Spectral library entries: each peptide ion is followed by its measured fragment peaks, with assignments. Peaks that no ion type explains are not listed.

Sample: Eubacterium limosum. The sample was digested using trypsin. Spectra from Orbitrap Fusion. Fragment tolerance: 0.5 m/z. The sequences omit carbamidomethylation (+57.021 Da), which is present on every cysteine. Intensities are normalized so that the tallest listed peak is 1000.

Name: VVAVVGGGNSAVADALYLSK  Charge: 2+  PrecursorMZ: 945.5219
```
341.3:49 (a(4)+)
347.3:99 (y(3)+)
369.1:173 (b(4)+)
468.2:104 (b(5)+)
510.2:288 (y(4)+)
511.2:42 (y(4)+ 13C)
525.3:44 (b(6)+)
582.4:74 (b(7)+)
623.3:127 (y(5)+)
639.5:65 (b(8)+)
694.4:112 (y(6)+)
736.3:40 (b(9)-NH3+)
753.4:79 (b(9)+)
754.5:41 (b(9)+ 13C)
761.5:164 (y(16)++)
809.4:190 (y(7)+)
840.6:137 (b(10)+)
846.6:144 (y(18)++)
880.5:427 (y(8)+)
881.4:165 (y(8)+ 13C)
911.5:323 (b(11)+)
912.5:109 (b(11)+ 13C)
936.7:473 (p-H2O++)
961.5:56 (y(9)-H2O+)
962.4:384 (y(9)-NH3+)
963.5:67 (y(9)-NH3+ 13C)
979.5:211 (y(9)+)
980.5:94 (y(9)+ 13C)
992.5:58 (b(12)-H2O+)
993.5:59 (b(12)-NH3+)
1010.5:240 (b(12)+)
1011.5:65 (b(12)+ 13C)
1050.6:159 (y(10)+)
1051.6:67 (y(10)+ 13C)
1081.5:84 (b(13)+)
1137.5:190 (y(11)+)
1138.5:67 (y(11)+ 13C)
1196.6:78 (b(14)+)
1251.6:138 (y(12)+)
1252.7:90 (y(12)+ 13C)
1267.6:90 (b(15)+)
1308.7:188 (y(13)+)
1309.6:100 (y(13)+ 13C)
1363.7:68 (b(16)-NH3+)
1365.6:287 (y(14)+)
1366.6:166 (y(14)+ 13C)
1380.7:270 (b(16)+)
1381.7:93 (b(16)+ 13C)
1405.6:65 (y(15)-NH3+)
1422.7:1000 (y(15)+)
1423.7:430 (y(15)+ 13C)
1521.7:357 (y(16)+)
1522.7:173 (y(16)+ 13C)
1526.6:61 (b(17)-NH3+)
1543.7:200 (b(17)+)
1544.6:67 (b(17)+ 13C)
1656.8:217 (b(18)+)
1657.8:75 (b(18)+ 13C)
```
How sure: 99%

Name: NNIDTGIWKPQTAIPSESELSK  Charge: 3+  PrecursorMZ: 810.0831
```
342.2:91 (b(3)+)
438.9:93 (y(8)++)
457.2:27 (b(4)+)
558.3:31 (b(5)+)
563.4:30 (y(5)+)
694.1:180 (y(13)++)
711.6:135 (b(13)-H2O++)
720.7:206 (b(13)++)
728.5:118 (b(7)+)
729.4:52 (b(7)+ 13C)
758.2:246 (y(14)++)
777.1:602 (b(14)++)
779.6:29 (y(7)+)
825.6:56 (b(15)++)
850.9:200 (y(15)++)
876.6:1000 (y(8)+)
877.5:385 (y(8)+ 13C)
896.5:22 (b(8)-H2O+)
914.5:143 (b(8)+)
915.5:45 (b(8)+ 13C)
936.4:162 (y(17)++)
986.8:186 (y(18)++)
989.7:133 (y(9)+)
990.7:51 (y(9)+ 13C)
1041.6:26 (b(19)++)
1044.0:339 (y(19)++)
1060.7:37 (y(10)+)
1100.9:161 (y(20)++)
1161.7:21 (y(11)+)
1552.9:31 (b(14)+)
```
How sure: 99%

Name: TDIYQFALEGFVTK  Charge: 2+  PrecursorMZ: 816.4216
```
248.1:154 (y(2)+)
330.1:143 (b(3)+)
347.2:227 (y(3)+)
493.2:200 (b(4)+)
494.3:502 (y(4)+)
495.3:153 (y(4)+ 13C)
551.3:1000 (y(5)+)
552.3:392 (y(5)+ 13C)
603.3:70 (b(5)-H2O+)
621.2:296 (b(5)+)
622.2:81 (b(5)+ 13C)
652.0:135 (y(11)++)
680.3:710 (y(6)+)
681.4:273 (y(6)+ 13C)
708.6:212 (y(12)++)
768.3:368 (b(6)+)
769.4:157 (b(6)+ 13C)
793.4:562 (y(7)+)
794.3:311 (y(7)+ 13C)
807.6:408 (p-H2O++)
821.2:65 (b(7)-H2O+)
822.3:79 (b(7)-NH3+)
839.3:279 (b(7)+)
840.4:114 (b(7)+ 13C)
864.4:665 (y(8)+)
865.4:441 (y(8)+ 13C)
934.4:86 (b(8)-H2O+)
952.4:400 (b(8)+)
953.4:262 (b(8)+ 13C)
1011.5:951 (y(9)+)
1012.4:507 (y(9)+ 13C)
1063.5:121 (b(9)-H2O+)
1081.5:686 (b(9)+)
1082.5:338 (b(9)+ 13C)
1122.6:80 (y(10)-NH3+)
1123.6:47 (y(10)-NH3+ 13C)
1138.5:367 (b(10)+)
1139.5:728 (y(10)+)
1140.5:398 (y(10)+ 13C)
1267.6:51 (b(11)-H2O+)
1268.6:62 (b(11)-NH3+)
1285.5:397 (b(11)+)
1286.5:304 (b(11)+ 13C)
1302.6:542 (y(11)+)
1303.6:342 (y(11)+ 13C)
1384.6:444 (b(12)+)
1385.6:328 (b(12)+ 13C)
1415.7:78 (y(12)+)
1416.7:51 (y(12)+ 13C)
1485.7:193 (b(13)+)
1486.6:199 (b(13)+ 13C)
```
How sure: 99%

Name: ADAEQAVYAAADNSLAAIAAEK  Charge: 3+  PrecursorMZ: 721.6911
```
347.1:418 (y(3)+)
418.2:613 (y(4)+)
419.4:135 (y(4)+ 13C)
531.4:216 (b(11)++ or y(5)+)
602.4:370 (y(6)+)
603.4:187 (y(6)+ 13C)
658.6:140 (y(14)++)
667.3:160 (b(7)-H2O+)
673.3:485 (y(7)+)
674.2:266 (y(7)+ 13C)
685.3:749 (b(7)+)
689.6:787 (b(14)++)
739.9:1000 (y(15)++)
745.8:323 (b(15)++)
786.5:151 (y(8)+)
817.3:584 (b(17)++)
873.4:715 (y(9)+ or b(18)++)
909.0:421 (b(19)++)
919.4:224 (b(9)+)
990.4:133 (b(10)+)
1061.6:308 (b(11)+)
1062.6:118 (b(11)+ 13C)
```
How sure: 99%

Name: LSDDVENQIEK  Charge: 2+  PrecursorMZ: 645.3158
```
201.2:37 (b(2)+)
276.2:55 (y(2)+)
389.3:118 (y(3)+)
413.1:38 (b(4)-H2O+)
431.2:116 (b(4)+)
512.3:112 (b(5)-H2O+)
517.2:73 (y(4)+)
530.2:192 (b(5)+)
531.2:54 (b(5)+ 13C)
589.0:89 (y(10)++)
631.4:274 (y(5)+)
632.3:79 (y(5)+ 13C)
636.0:1000 (p-H2O++)
742.3:23 (y(6)-H2O+)
760.4:600 (y(6)+)
761.4:255 (y(6)+ 13C)
859.4:185 (y(7)+)
860.5:74 (y(7)+ 13C)
901.4:43 (b(8)+)
974.5:97 (y(8)+)
975.4:51 (y(8)+ 13C)
996.4:26 (b(9)-H2O+)
1014.5:74 (b(9)+)
1015.5:41 (b(9)+ 13C)
1072.4:25 (y(9)-NH3+)
1089.4:233 (y(9)+)
1090.4:138 (y(9)+ 13C)
1126.5:62 (b(10)-NH3+)
1127.5:23 (b(10)-NH3+ 13C)
1143.5:110 (b(10)+)
1144.3:58 (b(10)+ 13C)
1176.5:73 (y(10)+)
1177.5:42 (y(10)+ 13C)
```
How sure: 99%